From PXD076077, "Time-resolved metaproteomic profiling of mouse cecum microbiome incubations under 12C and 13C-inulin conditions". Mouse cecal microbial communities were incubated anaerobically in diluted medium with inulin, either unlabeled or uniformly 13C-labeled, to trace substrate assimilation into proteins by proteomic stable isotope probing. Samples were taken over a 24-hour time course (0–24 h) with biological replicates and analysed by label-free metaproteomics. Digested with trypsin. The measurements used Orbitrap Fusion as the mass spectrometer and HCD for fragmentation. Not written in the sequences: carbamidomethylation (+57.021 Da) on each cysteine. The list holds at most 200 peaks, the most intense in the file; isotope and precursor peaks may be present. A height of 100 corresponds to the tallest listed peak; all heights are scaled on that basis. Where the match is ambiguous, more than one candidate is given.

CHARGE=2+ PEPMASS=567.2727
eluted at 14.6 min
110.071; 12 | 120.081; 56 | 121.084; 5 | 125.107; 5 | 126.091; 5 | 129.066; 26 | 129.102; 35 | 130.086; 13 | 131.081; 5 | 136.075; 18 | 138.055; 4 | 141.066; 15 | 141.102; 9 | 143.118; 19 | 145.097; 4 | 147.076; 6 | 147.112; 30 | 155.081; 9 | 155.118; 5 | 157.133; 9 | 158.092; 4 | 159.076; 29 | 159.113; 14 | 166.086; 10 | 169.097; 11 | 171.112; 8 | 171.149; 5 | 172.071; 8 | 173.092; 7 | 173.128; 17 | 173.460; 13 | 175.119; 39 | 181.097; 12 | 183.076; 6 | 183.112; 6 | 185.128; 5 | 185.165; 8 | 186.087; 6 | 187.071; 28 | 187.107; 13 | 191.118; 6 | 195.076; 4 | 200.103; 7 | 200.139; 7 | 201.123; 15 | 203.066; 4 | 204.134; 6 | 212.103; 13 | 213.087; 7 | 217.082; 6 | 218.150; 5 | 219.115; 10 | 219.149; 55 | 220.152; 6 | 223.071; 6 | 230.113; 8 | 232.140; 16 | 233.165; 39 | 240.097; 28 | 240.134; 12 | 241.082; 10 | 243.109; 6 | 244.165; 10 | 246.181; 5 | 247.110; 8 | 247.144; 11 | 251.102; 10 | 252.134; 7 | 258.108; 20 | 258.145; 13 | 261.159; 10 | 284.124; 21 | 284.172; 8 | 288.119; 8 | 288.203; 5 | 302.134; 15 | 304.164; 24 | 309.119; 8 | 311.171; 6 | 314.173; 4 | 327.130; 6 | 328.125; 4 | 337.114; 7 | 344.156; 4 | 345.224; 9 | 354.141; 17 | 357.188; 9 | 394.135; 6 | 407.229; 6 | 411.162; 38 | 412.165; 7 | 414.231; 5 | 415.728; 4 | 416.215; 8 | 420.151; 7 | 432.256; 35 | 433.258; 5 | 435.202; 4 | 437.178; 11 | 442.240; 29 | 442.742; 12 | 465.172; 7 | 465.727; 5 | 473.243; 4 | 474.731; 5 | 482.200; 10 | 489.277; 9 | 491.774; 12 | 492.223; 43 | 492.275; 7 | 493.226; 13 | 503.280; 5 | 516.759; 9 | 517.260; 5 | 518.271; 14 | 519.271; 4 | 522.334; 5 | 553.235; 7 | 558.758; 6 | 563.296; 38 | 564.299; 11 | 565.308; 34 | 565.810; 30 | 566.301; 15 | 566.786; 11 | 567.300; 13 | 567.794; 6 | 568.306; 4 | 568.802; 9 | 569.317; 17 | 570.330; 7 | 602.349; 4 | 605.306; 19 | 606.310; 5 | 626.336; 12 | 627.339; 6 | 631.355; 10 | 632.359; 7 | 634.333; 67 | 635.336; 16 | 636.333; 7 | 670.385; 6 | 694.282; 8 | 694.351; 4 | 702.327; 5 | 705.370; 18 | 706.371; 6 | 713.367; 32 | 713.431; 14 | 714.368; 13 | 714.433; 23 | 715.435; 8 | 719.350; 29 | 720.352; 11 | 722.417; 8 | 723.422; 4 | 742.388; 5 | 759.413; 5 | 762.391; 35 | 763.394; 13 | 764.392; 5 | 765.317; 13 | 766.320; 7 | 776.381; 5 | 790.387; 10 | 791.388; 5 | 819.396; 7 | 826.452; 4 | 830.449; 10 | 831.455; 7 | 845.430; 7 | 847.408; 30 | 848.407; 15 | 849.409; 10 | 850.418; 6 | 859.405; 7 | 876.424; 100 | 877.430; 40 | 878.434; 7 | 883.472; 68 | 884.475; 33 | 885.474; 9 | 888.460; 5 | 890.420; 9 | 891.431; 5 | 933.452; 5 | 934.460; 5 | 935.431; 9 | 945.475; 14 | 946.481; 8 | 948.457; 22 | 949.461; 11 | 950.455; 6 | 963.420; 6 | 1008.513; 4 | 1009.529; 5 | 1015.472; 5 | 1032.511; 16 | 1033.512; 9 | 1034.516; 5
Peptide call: EQNGAAMSLGR, probability 0.99
Error: +1.2 ppm
Share of listed intensity explained: 20%
Measured neutral mass: 1132.531 Da
Order taken from the database: E1-Q2
Ions assigned:
175.12 → y1
232.14 → y2
345.22 → y3
432.26 → y4
563.30 → y5
634.33 → y6
705.37 → y7
762.39 → y8
258.11 → b2
158.09 → y1-17
859.41 → y9-17
240.10 → b2-18
241.08 → b2-17
354.14 → b3-18
411.16 → b4-18
482.20 → b5-18
553.24 → b6-18
230.11 → a2
344.16 → a3
558.76 → p-17^2+
200.10 → internal GAA
240.13 → internal SLG-18
243.11 → internal NGA
258.15 → internal SLG
412.17 → b4-18 iso1
433.26 → y4 iso1
564.30 → y5 iso1
635.34 → y6 iso1
706.37 → y7 iso1
763.39 → y8 iso1
764.39 → y8 iso2
Looks chimeric with: GETGANLGMER (2+, m/z 567.76): b2 187.07, b3 288.12, y3 435.20, y4 492.22, y5 605.31, y6 719.35, y7 790.39, y8 847.41, y9 948.46